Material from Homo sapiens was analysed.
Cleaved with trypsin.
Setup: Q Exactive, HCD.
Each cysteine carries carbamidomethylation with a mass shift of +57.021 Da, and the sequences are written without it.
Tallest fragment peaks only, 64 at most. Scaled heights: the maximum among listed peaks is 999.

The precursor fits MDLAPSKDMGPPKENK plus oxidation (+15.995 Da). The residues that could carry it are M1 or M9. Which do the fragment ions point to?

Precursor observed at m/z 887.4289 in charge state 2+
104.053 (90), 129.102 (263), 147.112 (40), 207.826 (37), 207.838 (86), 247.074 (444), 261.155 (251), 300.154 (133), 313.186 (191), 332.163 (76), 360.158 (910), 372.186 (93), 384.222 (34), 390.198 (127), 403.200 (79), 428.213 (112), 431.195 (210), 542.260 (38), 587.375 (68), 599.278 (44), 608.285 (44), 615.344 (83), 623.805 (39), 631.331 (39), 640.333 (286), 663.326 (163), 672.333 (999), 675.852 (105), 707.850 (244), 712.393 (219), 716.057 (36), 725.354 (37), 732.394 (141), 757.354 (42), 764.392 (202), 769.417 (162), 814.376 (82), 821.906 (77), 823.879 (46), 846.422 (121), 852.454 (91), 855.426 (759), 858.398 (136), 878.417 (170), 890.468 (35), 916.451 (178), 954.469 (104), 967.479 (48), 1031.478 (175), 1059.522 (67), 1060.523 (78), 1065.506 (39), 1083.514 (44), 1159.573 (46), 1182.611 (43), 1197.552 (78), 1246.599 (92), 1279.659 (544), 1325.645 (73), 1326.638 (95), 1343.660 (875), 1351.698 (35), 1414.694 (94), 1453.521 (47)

Localized to M9: MDLAPSKDM[+15.9949]GPPKENK. M9 fits b3 at 360.158, y12 2+ at 672.333 and y12 at 1343.660; the alternative, M1, fails to.

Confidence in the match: 0.99
Annotation: {"y12 2+": 672.333, "b3": 360.158, "y12": 1343.660, "prec-CH4SO 2+": 855.426, "y12-CH4SO": 1279.659, "b2": 247.074, "y12-CH4SO 2+": 640.333, "y1-H2O": 129.102, "y2": 261.155, "y13 2+": 707.850, "y6": 712.393, "b4": 431.195, "y14 2+": 764.392, "internal-PSK": 313.186, "y8": 916.451, "y9": 1031.478, "prec-H2O 2+": 878.417, "y12-H2O 2+": 663.326, "y7": 769.417, "y14-CH4SO 2+": 732.394, "b8": 858.398, "internal-DLA": 300.154, "y3": 390.198, "internal-PSKD": 428.213, "y13-CH4SO 2+": 675.852, "y12-NH3": 1326.638, "y13": 1414.694, "y3-H2O": 372.186, "y11": 1246.599, "y8-CH4SO": 852.454, "imm(M)": 104.053, "y5": 615.344, "b15 2+": 814.376, "a4": 403.200, "y15 2+": 821.906, "a3": 332.163, "y12-H2O": 1325.645, "y9-CH4SO": 967.479, "y10": 1159.573, "y11-CH4SO": 1182.611, "b14 2+": 757.354, "y1": 147.112, "y11 2+": 623.805, "internal-APSK": 384.222}